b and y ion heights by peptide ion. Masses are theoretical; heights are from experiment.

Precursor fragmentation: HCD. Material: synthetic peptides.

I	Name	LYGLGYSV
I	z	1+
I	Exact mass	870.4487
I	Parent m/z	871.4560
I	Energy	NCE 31
Peak m/z;rel_int [%];annotation
205.118;22;y2
277.155;32;b2
334.176;100;b3
368.182;6;y3
425.203;3;y4
447.260;4;b4
504.282;14;b5
538.287;4;y5
595.309;9;y6
667.345;5;b6
754.377;2;b7
758.372;4;y7

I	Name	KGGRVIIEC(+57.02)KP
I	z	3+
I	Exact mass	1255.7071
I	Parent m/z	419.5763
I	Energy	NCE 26
Peak m/z;rel_int [%];annotation
116.071;100;y1
244.166;3;y2
306.203;2;b6++
323.665;1;y5++
362.745;3;b7++
404.196;4;y3
427.266;18;b8++
507.282;23;b9++
507.792;9;y8++
533.239;3;y4
536.303;2;y9++
564.813;54;y10++
571.329;52;b10++
611.399;4;b6
646.323;2;y5
724.483;5;b7
853.525;13;b8
1013.556;10;b9

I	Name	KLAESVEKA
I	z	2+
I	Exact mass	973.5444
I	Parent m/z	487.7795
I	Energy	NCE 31
Peak m/z;rel_int [%];annotation
218.150;59;y2
242.186;16;b2
313.223;9;b3
347.193;28;y3
442.266;9;b4
446.261;6;y4
529.298;12;b5
533.293;22;y5
628.366;31;b6
662.336;25;y6
733.373;100;y7
757.409;53;b7
846.457;66;y8

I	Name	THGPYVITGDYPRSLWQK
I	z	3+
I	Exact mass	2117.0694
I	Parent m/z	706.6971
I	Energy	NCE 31
Peak m/z;rel_int [%];annotation
147.113;12;y1
239.114;100;b2
275.171;6;y2
296.135;25;b3
457.764;3;y7++
461.251;5;y3
539.296;23;y8++
556.251;4;b5
625.320;3;y10++
655.320;15;b6
675.844;10;y11++
732.386;13;y12++
768.404;8;b7
772.878;2;b14++
781.920;8;y13++
829.420;7;b15++
863.452;5;y14++
911.978;19;y15++
914.521;13;y7
922.460;9;b16++
940.489;55;y16++
986.489;5;b17++
1041.500;7;b10
1077.584;13;y8
1192.611;4;y9
1204.563;4;b11
1249.632;18;y10
1350.680;27;y11
1463.764;17;y12
1562.833;4;y13
1725.896;2;y14

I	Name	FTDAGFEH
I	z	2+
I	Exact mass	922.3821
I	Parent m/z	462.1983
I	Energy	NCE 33
Peak m/z;rel_int [%];annotation
156.077;100;y1
249.123;16;b2
285.119;32;y2
364.150;5;b3
432.188;10;y3
489.209;28;y4
492.209;4;b5
560.246;38;y5
675.273;46;y6
776.321;26;y7